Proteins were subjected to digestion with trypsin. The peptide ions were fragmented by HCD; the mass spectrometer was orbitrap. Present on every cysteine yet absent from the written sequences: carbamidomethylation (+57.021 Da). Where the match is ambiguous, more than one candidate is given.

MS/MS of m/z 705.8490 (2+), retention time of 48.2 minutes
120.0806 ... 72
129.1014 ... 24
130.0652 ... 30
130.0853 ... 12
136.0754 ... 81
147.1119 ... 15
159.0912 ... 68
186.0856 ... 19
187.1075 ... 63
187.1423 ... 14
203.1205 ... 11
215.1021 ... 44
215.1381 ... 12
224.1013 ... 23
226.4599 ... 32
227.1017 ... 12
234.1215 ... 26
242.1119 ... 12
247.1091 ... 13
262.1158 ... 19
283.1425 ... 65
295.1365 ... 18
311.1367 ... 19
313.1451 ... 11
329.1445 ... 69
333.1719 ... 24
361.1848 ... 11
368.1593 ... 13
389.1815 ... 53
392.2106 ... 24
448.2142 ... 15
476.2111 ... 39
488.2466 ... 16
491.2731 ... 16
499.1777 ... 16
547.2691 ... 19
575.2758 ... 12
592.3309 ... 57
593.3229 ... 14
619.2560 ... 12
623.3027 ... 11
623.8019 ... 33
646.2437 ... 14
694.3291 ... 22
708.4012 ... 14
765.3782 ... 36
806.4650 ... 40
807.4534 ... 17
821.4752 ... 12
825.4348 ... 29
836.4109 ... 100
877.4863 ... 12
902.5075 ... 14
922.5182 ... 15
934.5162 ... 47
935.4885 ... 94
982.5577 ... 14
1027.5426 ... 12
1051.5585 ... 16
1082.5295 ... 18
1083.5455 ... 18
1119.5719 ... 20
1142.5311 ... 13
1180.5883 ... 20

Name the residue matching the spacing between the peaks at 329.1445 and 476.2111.
Observed 147.0666, residue mass 147.0684, matched to phenylalanine (F).

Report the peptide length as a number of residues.
Its length is 13 residues.

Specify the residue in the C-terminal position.
The residue is lysine (K).

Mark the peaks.
147.11 -> y1 +K, 333.17 -> y3 +DA, 547.27 -> y5 +DV, 694.33 -> y6 +F, 765.38 -> y7 +A, 836.41 -> y8 +A, 935.49 -> y9 +V, 1082.53 -> y10 +F, 215.10 -> b2 +DV, 329.14 -> b3 +N, 476.21 -> b4 +F, 575.28 -> b5 +V, 129.10 -> y1-H2O, 130.09 -> y1-NH3, 311.14 -> b3-H2O, 187.11 -> a2, 448.21 -> a4, 361.18 -> int VNF, 120.08 -> imm(F)

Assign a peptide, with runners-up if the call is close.
DVNFVAAFDVDAK
Est. probability: 99%

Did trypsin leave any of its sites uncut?
None were missed.

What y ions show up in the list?
y1, y3, y5, y6, y7, y8, y9 and y10.

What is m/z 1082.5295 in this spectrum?
You are looking at y10 at m/z 1082.5295, which corresponds to the last 10 residues (FVAAFDVDAK), charge 1+.